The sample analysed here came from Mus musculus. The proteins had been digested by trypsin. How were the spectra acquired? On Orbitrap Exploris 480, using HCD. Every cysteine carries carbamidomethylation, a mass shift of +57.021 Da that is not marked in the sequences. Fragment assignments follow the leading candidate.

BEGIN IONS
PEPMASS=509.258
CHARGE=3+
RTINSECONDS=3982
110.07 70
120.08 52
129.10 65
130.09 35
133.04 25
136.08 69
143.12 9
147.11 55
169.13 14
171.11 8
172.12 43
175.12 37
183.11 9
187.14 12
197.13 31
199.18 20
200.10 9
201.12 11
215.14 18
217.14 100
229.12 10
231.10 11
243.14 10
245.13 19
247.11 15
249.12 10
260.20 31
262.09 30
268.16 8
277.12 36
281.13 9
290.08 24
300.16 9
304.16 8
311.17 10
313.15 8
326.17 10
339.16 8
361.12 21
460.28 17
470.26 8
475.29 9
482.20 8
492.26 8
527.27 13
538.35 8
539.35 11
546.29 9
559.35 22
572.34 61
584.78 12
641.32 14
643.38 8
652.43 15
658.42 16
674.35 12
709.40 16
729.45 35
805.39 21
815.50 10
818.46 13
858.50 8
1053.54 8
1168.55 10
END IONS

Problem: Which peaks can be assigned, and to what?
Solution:
a2	217.14
imm H	110.07
y1-H2O	129.10
y5	572.34
y1	147.11
y1-NH3	130.09
y2	260.20
b2	245.13
y6	709.40
y11(2+)	641.32
y9(2+)	527.27
y10(2+)	584.78
y10	1168.55
y4	475.29
int PSQ	313.15
y9	1053.54
int SEQH	482.20

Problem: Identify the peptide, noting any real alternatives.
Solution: MLLDSEQHPSQLK
Confidence: 99%